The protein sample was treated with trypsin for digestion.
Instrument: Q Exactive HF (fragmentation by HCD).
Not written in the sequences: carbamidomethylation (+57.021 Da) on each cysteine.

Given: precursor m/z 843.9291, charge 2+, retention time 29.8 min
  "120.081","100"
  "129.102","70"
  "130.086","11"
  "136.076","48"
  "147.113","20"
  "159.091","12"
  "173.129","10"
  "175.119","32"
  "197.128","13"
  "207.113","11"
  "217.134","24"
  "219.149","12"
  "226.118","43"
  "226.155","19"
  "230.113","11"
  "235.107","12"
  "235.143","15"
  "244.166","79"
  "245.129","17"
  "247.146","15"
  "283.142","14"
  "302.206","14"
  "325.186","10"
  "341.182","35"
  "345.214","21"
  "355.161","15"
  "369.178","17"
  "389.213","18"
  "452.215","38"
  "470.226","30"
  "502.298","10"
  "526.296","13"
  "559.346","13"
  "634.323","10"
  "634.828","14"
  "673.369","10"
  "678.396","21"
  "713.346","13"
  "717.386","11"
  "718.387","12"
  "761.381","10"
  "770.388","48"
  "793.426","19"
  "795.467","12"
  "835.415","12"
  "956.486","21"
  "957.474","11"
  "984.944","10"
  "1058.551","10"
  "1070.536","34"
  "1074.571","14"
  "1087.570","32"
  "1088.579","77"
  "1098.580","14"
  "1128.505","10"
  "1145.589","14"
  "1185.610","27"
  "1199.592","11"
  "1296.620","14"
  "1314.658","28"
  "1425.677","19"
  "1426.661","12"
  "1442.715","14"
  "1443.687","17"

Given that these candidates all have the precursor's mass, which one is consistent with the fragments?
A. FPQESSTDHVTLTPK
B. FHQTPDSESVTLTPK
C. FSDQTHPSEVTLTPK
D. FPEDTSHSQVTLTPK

Candidate A, FPQESSTDHVTLTPK.

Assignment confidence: fairly confident, 90%
Fragment matches: 120.08 = imm. F, 129.10 = y1-H2O, 130.09 = y1-NH3, 147.11 = y1, 217.13 = a2, 226.16 = y2-H2O, 244.17 = y2, 245.13 = b2, 345.21 = y3, 355.16 = internal PQE, 559.35 = y5, 761.38 = y14-H2O²⁺, 770.39 = y14²⁺, 795.47 = y7, 835.42 = precursor-NH3²⁺, 1098.58 = y10, 1128.51 = b10, 1185.61 = y11, 1314.66 = y12, 1425.68 = b13-H2O, 1426.66 = b13-NH3, 1442.72 = y13, 1443.69 = b13